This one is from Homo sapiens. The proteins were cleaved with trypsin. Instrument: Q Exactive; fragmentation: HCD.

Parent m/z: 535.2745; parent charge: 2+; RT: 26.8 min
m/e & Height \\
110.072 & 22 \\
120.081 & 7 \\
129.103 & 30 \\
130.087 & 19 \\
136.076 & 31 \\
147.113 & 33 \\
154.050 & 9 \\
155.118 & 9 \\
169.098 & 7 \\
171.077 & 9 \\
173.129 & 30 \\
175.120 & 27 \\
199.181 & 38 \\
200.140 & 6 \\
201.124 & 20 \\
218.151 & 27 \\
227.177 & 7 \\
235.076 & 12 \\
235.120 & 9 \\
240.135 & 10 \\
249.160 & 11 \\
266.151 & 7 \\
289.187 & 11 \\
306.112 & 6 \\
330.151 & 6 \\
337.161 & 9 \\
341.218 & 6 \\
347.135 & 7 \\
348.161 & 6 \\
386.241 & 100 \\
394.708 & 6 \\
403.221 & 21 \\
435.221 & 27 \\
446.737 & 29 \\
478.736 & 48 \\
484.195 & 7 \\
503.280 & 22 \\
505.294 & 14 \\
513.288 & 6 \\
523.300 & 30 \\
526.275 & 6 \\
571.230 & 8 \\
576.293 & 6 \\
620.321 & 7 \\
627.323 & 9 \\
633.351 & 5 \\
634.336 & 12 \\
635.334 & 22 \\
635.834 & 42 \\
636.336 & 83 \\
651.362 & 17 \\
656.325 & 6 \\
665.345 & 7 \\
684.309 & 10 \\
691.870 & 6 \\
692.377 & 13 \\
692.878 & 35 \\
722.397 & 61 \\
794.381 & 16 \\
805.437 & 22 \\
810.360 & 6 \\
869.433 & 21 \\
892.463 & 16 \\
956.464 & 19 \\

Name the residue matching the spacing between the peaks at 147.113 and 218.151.
Gap: 71.038 | Match: alanine (A) | Residue mass: 71.037

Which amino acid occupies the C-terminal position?
Lysine, symbol K.

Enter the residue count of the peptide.
Its length is 10 residues.

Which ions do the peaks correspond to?
110.07 imm. H, 129.10 y1-H2O, 130.09 y1-NH3, 147.11 y1, 169.10 int(PA), 173.13 a2, 200.14 y2-H2O, 201.12 b2, 218.15 y2, 235.08 int(SM[Oxidation]), 235.12 int(HP), 240.14 int(PAA), 289.19 y3, 306.11 int(SM[Oxidation]A), 330.15 b3-H2O, 337.16 int(AQH), 348.16 b3, 386.24 y4, 403.22 y8-CH4SO^2, 435.22 y8^2, 446.74 y9-CH4SO^2, 478.74 y9^2, 484.20 int(M[Oxidation]AQH), 503.28 precursor-CH4SO^2, 523.30 y5, 526.28 precursor-H2O^2, 620.32 b6-CH4SO, 634.34 y6-NH3, 651.36 y6, 684.31 b6, 722.40 y7, 805.44 y8-CH4SO, 869.43 y8, 892.46 y9-CH4SO, 956.46 y9

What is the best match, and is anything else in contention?
1) LSM[Oxidation]AQHPAAK (confidence 90%)

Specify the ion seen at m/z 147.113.
The ion y1 accounts for m/z 147.113: the last residue (K), charge 1+.